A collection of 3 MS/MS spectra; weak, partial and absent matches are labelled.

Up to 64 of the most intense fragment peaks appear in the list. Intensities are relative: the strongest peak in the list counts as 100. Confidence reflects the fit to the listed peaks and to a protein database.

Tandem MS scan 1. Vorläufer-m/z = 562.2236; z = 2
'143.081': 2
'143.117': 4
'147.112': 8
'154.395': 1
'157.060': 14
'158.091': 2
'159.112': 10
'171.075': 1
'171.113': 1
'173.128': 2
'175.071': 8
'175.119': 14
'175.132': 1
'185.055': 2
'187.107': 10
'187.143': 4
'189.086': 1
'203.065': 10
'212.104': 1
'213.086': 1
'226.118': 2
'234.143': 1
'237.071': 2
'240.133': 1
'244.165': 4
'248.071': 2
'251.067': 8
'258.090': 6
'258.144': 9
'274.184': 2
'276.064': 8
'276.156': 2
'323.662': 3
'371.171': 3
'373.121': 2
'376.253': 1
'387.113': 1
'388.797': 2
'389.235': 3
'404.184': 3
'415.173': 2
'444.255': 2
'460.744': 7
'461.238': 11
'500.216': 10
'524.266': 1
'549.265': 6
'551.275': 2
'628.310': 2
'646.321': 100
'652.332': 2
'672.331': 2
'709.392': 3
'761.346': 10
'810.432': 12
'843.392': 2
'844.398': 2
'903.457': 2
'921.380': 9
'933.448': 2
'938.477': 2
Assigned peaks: 147.112 y1, 175.071 a2, 185.055 b2-18, 203.065 b2, 213.086 DP internal, 248.071 DC(+57.02)-28 internal, 258.090 PC(+57.02) internal, 258.144 y2-18, 276.064 DC(+57.02) internal, 276.156 y2, 323.662 y5(2+), 371.171 PC(+57.02)I internal, 389.235 y3, 500.216 PC(+57.02)IE internal, 549.265 y4, 628.310 y5-18, 646.321 y5, 761.346 y6, 921.380 y7
Proposed peptide: SDC(+57.02)DPC(+57.02)IEK, probability 99%
Error: +0.4 ppm
Explained intensity: 57%
Termini: one end was not made by the enzyme

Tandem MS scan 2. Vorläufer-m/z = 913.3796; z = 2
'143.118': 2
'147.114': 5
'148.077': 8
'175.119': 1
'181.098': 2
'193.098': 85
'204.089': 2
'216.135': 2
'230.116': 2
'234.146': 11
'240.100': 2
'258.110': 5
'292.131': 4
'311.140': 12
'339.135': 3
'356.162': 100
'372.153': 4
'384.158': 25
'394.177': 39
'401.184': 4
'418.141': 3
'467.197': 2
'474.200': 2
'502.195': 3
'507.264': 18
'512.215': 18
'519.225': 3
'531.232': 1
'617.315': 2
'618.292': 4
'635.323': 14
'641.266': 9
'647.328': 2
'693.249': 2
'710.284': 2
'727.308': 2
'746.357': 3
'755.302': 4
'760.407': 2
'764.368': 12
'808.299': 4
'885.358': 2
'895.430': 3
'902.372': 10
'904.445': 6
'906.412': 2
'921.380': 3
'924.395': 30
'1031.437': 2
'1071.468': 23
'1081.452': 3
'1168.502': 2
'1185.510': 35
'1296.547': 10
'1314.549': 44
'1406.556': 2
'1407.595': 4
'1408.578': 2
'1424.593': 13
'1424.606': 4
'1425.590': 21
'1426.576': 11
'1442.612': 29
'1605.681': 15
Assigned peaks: 147.114 y1, 193.098 a1, 216.135 y2-18, 230.116 QE-28 internal, 234.146 y2, 240.100 QE-18 internal, 258.110 QE internal, 292.131 YQ internal, 356.162 a2, 372.153 QEN internal, 384.158 b2, 394.177 y3, 418.141 C(+57.02)EQ internal, 507.264 y4, 512.215 b3, 519.225 QENF internal, 617.315 y5-18, 618.292 y5-17, 635.323 y5, 641.266 b4, 727.308 a5, 746.357 y6-18, 755.302 b5, 764.368 y6, 885.358 b6-17, 902.372 b6, 924.395 y7, 1071.468 y8, 1185.510 y9, 1296.547 y10-18, 1314.549 y10, 1424.593 y11-18, 1425.590 y11-17, 1442.612 y11, 1605.681 y12
Proposed peptide: (+57.02)-YYQENFC(+57.02)EQIC(+57.02)SK, probability 80%; else something unlisted, probability 20%

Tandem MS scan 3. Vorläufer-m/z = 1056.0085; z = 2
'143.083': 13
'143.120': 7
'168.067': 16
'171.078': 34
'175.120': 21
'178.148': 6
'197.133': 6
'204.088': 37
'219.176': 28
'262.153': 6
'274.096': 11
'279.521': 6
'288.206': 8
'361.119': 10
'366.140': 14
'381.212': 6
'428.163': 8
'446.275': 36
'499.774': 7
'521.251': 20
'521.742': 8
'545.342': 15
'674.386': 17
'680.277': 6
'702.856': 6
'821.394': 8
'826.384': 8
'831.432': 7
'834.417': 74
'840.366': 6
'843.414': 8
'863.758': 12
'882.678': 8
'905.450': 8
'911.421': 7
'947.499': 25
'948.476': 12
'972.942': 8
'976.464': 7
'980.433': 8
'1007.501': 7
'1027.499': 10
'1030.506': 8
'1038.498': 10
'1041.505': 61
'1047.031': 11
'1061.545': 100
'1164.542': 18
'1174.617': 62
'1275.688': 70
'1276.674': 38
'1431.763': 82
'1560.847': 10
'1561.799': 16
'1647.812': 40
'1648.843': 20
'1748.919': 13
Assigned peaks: 175.120 y1, 288.206 y2, 446.275 y4, 545.342 y5, 674.386 y6, 834.417 y7, 947.499 y8, 1061.545 y9, 1164.542 b11, 1174.617 y10, 1275.688 y11, 1431.763 y12, 1647.812 y14, 1748.919 y15
Proposed peptide: MGSSTSEK(+27.99)TLNIC(+57.02)EVGTIR, probability 90%
Error: -0.5 ppm
Explained intensity: 51%

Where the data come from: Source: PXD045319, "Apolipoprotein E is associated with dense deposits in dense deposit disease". The origin of the sample is Homo sapiens. Proteolysis was carried out with trypsin.